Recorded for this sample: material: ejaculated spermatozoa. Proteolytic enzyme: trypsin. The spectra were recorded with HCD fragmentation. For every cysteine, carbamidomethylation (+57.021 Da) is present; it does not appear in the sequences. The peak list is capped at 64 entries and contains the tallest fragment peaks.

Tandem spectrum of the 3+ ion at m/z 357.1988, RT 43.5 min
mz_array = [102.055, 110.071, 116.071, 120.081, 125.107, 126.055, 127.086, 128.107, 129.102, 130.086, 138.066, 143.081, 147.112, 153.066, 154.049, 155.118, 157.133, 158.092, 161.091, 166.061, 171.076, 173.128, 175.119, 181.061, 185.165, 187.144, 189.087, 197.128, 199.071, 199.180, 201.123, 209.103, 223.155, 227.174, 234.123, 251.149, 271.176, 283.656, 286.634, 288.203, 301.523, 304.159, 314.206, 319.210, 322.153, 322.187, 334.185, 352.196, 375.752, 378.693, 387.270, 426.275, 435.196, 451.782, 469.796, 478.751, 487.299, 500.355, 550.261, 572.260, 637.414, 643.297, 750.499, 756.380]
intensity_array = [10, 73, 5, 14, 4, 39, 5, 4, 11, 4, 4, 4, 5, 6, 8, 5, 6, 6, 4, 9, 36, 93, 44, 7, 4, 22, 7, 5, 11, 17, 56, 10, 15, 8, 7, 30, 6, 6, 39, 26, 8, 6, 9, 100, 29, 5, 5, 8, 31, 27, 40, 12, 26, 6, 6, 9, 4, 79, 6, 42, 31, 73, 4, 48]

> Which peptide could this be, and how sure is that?
LSLLAHMER
Confidence: confident, 99%

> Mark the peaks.
m/z 102.06: imm. E
m/z 110.07: imm. H
m/z 158.09: y1-NH3
m/z 173.13: a2
m/z 175.12: y1
m/z 199.18: LL-CO internal
m/z 201.12: b2
m/z 209.10: AH internal
m/z 227.17: LL internal
m/z 286.63: y4^2
m/z 304.16: y2
m/z 314.21: b3
m/z 322.15: y5^2
m/z 322.19: LAH internal
m/z 378.69: y6^2
m/z 435.20: y3
m/z 478.75: y8^2
m/z 572.26: y4
m/z 643.30: y5
m/z 756.38: y6

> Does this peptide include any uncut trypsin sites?
No site was missed.